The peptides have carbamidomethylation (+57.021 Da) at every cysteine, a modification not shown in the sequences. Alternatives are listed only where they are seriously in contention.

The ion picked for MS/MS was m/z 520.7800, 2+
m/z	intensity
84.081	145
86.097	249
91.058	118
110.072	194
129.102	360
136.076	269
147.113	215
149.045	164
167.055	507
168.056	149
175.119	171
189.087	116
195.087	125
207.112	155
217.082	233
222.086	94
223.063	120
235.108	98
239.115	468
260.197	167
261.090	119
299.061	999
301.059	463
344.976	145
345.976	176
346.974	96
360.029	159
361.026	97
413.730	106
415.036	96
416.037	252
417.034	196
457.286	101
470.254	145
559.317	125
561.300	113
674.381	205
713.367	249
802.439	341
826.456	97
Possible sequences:
  THQLIESGR (0.99)
Formula: C43H73N15O15
Bonds covered: 5 of 8
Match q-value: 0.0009
Organism: Homo sapiens
Precursor neutral mass: 1039.545 Da
Order not fixed by the main ion series: I5-G8
Ion assignments: immonium L/I (86.097), immonium H (110.072), y1+ (175.119), b2+ (239.115), y8++ (470.254), y5+ (561.300), y6+ (674.381), y7+ (802.439)

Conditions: Proteins were subjected to digestion with trypsin.